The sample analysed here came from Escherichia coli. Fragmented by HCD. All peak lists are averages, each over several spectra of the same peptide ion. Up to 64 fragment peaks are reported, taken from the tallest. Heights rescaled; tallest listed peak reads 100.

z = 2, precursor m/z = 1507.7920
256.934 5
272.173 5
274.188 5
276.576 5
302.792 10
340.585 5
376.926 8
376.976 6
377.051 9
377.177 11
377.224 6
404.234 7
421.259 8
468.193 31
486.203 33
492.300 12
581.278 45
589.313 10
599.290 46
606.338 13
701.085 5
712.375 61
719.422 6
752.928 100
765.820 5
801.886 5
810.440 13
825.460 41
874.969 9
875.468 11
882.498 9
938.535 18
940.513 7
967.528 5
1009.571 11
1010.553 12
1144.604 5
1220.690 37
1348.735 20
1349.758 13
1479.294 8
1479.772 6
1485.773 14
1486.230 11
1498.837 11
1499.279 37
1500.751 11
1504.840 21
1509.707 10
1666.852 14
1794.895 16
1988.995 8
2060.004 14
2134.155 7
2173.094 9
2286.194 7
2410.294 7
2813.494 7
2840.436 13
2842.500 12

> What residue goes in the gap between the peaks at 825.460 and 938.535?
The distance between the peaks is 113.075, which fits the residue mass of leucine or isoleucine (L/I), 113.084.

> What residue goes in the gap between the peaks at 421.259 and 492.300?
A gap of 71.041 fits alanine (A), residue mass 71.037.

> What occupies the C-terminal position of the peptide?
Arginine (R)

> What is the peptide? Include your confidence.
C[Pyro-carbamidomethyl]LQTLLLLAQEEDRQPLQYLNAFVR (0.99)

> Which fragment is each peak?
y2 274.188
y3-NH3 404.234
y3 421.259
b4-H2O 468.193
b4 486.203
y4 492.300
b5-H2O 581.278
y5-NH3 589.313
b5 599.290
y5 606.338
b6 712.375
y6 719.422
y12++ 752.928
y13++ 810.440
b7 825.460
y14++ 874.969
y14++ M+1 875.468
y7 882.498
b8 938.535
b9 1009.571
y8 1010.553
y10 1220.690
y11 1348.735
y11 M+1 1349.758
precursor-NH3++ 1499.279
y12 1504.840
b14 1666.852
b15 1794.895
y16-NH3 1988.995
y17-NH3 2060.004
y18-NH3 2173.094
y19-NH3 2286.194
b24 2840.436

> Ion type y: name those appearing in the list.
y2, y3, y4, y5, y6, y7, y8, y10, y11, y12, y13 and y14.

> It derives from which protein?
Ribosomal protein S12 methylthiotransferase accessory factor YcaO (ycaO, P75838), residues 506 to 530.

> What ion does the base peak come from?
The annotation at m/z 752.928 is y12++, which stands for the last 12 residues (RQPLQYLNAFVR), charge 2+.